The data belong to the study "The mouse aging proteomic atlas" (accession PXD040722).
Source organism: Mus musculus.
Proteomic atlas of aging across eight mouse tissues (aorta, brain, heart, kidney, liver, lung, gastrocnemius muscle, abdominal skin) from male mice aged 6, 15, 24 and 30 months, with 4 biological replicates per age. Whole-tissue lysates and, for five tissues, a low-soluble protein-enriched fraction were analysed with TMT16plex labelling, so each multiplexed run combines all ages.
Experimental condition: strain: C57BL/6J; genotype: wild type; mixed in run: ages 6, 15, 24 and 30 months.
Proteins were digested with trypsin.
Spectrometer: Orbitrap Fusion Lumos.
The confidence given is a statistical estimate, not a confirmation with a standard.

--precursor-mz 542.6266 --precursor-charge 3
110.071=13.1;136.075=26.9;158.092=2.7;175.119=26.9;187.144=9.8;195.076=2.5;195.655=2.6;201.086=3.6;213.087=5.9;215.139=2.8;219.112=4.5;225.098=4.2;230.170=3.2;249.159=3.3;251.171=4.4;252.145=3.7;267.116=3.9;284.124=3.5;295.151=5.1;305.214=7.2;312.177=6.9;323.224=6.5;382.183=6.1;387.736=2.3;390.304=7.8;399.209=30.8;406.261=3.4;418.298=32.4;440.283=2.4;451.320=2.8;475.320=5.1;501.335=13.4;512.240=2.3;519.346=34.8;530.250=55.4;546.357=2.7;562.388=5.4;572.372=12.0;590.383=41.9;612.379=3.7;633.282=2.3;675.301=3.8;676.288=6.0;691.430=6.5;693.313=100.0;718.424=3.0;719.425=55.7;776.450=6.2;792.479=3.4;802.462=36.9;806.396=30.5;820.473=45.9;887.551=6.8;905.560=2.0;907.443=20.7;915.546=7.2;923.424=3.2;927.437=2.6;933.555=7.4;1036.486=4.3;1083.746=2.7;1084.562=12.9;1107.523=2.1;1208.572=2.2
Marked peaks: y1 +R (175.12) | y2 +H (312.18) | y3 +S (399.21) | y4 +M (530.25) | y5 +Y (693.31) | y6 +L (806.40) | y7 +T (907.44) | y8 +E (1036.49) | y9 +A (1107.52) | y10 +T (1208.57) | b1 +(+304.21)-I (418.30) | b2 +T (519.35) | b3 +A (590.38) | b4 +E (719.43) | b5 +T (820.47) | b6 +L (933.56) | y1-NH3 (158.09) | y2-NH3 (295.15) | y3-NH3 (382.18) | y4-H2O (512.24) | y5-H2O (675.30) | y5-NH3 (676.29) | b2-H2O (501.34) | b3-H2O (572.37) | b5-H2O (802.46) | b6-H2O (915.55) | a1 (390.30) | a3 (562.39) | a4 (691.43) | a5 (792.48) | a6 (905.56) | internal-TL-CO (187.14) | internal-AE (201.09) | internal-TL (215.14) | internal-SH (225.10) | immonium H (110.07) | immonium Y (136.08) | whole tag (305.21)
First choice: (+304.21)-ITAETLYMSHR
Confidence in the match: secure, 99%
PTMs: a TMTpro tag on the N-terminus
Elemental formula: C65[13C]7H117N17[15N]2O21S
Share of listed intensity explained: 87%
Bonds covered: 10 of 10
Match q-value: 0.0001
Order not shown by the fragments: none